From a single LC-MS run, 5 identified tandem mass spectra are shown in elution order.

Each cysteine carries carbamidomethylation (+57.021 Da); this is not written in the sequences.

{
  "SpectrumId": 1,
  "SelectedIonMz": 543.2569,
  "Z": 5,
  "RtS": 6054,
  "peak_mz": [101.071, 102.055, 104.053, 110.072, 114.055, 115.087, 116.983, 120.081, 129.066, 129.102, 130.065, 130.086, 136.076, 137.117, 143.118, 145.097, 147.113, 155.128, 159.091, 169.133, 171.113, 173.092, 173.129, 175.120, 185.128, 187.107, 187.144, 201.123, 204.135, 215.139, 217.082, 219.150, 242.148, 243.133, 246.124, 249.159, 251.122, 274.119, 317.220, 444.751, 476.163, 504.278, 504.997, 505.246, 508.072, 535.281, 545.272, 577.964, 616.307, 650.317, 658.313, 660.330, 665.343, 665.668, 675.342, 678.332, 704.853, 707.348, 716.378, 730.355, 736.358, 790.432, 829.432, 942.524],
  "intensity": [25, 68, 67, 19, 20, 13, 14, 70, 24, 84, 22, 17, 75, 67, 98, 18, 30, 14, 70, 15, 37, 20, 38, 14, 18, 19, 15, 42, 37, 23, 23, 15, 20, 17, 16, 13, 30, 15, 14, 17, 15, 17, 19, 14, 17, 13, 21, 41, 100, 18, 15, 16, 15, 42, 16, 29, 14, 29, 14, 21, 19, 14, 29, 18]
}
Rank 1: CMTTVSWDGDKLQCVQKGEKEGR
Probability: 0.90
Stretches of unproven order: C1-V5, G9-K11, L12-K17, G18-G22
Fragment matches:
175.120 → y1
675.342 → y6
716.378 → y12++
577.964 → y15+++
616.307 → y16+++
678.332 → y17+++
707.348 → y18+++
658.313 → y6-NH3
476.163 → b4-H2O
101.071 → immonium Q
102.055 → immonium E
104.053 → immonium M
159.091 → immonium W

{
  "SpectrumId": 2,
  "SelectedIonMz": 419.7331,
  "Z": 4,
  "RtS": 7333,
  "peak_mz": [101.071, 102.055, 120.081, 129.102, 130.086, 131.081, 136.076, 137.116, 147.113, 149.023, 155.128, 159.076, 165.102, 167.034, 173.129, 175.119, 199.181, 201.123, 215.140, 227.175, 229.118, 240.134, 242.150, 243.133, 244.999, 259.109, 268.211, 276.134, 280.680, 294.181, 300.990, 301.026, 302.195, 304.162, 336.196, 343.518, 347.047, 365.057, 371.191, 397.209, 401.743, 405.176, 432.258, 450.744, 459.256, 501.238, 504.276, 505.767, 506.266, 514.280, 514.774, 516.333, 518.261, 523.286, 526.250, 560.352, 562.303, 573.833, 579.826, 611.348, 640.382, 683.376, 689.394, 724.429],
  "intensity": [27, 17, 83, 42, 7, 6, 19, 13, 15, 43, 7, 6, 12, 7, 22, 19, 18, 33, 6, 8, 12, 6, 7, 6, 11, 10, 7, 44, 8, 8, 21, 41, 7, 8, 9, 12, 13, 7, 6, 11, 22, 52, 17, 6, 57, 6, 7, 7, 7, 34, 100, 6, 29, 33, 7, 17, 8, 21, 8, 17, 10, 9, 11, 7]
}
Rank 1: FQELLQDLEKKER
Probability: 0.99
Stretches of unproven order: F1-Q2
Fragment matches:
175.119 → y1
304.162 → y2
432.258 → y3
560.352 → y4
280.680 → y4++
689.394 → y5
401.743 → y6++
459.256 → y7++
523.286 → y8++
579.826 → y9++
276.134 → b2
405.176 → b3
518.261 → b4
336.196 → y5-H2O++
450.744 → y7-NH3++
514.280 → y8-H2O++
514.774 → y8-NH3++
259.109 → b2-NH3
501.238 → b4-NH3
199.181 → internal LL-CO
201.123 → internal DL-CO
215.140 → internal EL-CO
227.175 → internal LL
229.118 → internal DL
242.150 → internal LQ
243.133 → internal EL
371.191 → internal QEL
101.071 → immonium Q
102.055 → immonium E
120.081 → immonium F

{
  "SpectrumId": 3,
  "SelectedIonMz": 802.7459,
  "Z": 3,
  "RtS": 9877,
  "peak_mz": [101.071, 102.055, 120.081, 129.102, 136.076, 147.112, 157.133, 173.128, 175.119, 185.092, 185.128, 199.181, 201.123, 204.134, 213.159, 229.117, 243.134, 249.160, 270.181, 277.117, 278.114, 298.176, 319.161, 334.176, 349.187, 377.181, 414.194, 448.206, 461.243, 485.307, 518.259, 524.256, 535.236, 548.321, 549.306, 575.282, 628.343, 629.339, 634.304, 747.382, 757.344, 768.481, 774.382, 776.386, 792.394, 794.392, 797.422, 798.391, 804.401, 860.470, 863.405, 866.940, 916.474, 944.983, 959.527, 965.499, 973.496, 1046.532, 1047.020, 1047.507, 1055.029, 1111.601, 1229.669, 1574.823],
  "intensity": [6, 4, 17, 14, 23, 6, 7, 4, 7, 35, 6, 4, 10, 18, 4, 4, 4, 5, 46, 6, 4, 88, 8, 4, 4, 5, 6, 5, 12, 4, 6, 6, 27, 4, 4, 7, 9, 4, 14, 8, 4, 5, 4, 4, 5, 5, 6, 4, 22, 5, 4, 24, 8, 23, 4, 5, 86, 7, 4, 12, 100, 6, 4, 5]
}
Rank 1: [+42.0106]-AAIYGGVEGGGTRSEVLLVSEDGK
Probability: 0.99
Stretches of unproven order: A1-A2, E8-V16
Fragment matches:
147.112 → y1
204.134 → y2
319.161 → y3
448.206 → y4
535.236 → y5
634.304 → y6
747.382 → y7
860.470 → y8
866.940 → y17++
916.474 → y18++
944.983 → y19++
973.496 → y20++
1055.029 → y21++
185.092 → b2
298.176 → b3
461.243 → b4
518.259 → b5
575.282 → b6
129.102 → y1-H2O
270.181 → a3
157.133 → internal AI-CO
185.128 → internal AI
201.123 → internal VE-CO
213.159 → internal VL
229.117 → internal VE
278.114 → internal YGG
334.176 → internal IYG
377.181 → internal YGGV
102.055 → immonium E
136.076 → immonium Y

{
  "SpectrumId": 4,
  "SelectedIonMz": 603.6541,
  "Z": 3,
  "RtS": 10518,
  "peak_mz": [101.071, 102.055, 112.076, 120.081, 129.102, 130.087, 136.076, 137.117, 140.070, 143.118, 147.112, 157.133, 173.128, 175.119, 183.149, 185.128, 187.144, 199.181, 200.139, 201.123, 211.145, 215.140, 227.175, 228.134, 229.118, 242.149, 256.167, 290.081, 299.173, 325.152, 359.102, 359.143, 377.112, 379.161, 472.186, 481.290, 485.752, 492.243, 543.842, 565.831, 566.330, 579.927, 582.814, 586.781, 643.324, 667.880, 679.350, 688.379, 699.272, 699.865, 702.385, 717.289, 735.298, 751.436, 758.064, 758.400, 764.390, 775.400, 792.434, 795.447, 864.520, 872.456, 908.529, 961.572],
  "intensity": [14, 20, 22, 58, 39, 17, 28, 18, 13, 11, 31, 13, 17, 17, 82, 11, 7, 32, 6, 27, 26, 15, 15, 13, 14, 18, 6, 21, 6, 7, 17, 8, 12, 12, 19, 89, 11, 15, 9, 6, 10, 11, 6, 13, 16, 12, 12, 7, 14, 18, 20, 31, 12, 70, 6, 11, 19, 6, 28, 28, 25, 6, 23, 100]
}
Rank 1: CESISGTLPISYQLLK
Probability: 0.99
Stretches of unproven order: C1-E2, I4-T7, S11-Q13
Fragment matches:
147.112 → y1
187.144 → y3++
751.436 → y6
864.520 → y7
961.572 → y8
481.290 → y8++
290.081 → b2
377.112 → b3
735.298 → b7
129.102 → y1-H2O
130.087 → y1-NH3
359.102 → b3-H2O
472.186 → b4-H2O
717.289 → b7-H2O
379.161 → internal SYQ
492.243 → internal ISYQ
702.385 → internal PISYQL
101.071 → immonium Q
102.055 → immonium E
136.076 → immonium Y

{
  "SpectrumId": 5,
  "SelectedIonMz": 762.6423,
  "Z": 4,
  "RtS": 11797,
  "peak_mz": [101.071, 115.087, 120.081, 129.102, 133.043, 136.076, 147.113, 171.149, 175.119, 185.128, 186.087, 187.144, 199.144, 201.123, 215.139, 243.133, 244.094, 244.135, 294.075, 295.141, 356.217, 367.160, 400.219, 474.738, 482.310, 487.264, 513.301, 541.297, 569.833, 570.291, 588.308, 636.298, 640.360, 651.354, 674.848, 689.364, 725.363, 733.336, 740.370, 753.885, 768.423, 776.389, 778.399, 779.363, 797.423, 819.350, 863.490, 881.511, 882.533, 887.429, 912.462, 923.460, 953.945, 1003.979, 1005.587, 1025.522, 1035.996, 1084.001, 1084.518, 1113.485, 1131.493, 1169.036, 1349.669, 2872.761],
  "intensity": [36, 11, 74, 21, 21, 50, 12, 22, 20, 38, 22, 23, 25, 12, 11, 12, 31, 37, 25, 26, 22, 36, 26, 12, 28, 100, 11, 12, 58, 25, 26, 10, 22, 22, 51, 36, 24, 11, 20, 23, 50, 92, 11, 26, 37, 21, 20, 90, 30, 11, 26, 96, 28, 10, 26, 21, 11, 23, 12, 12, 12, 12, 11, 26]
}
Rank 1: VVLGDGVQLPPGDYSTTPGGTLFSTTPGGTR
Probability: 0.90
Stretches of unproven order: L3-G6, P10-T16, P18-L22, P27-T30
Fragment matches:
175.119 → y1
487.264 → y5
244.135 → y5++
588.308 → y6
689.364 → y7
776.389 → y8
923.460 → y9
674.848 → y14++
725.363 → y15++
1084.001 → y22++
199.144 → b2
541.297 → b6
640.360 → b7
768.423 → b8
881.511 → b9
570.291 → y6-H2O
863.490 → b9-H2O
171.149 → a2
513.301 → a6
187.144 → internal TL-CO
215.139 → internal TL
367.160 → internal PPGD
101.071 → immonium Q
120.081 → immonium F
136.076 → immonium Y

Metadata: Sample source (organism): Homo sapiens. The sample: material: breast tumour tissue (FFPE) spiked with super-SILAC mix. Proteolytic enzyme: trypsin. The data were collected using HCD fragmentation.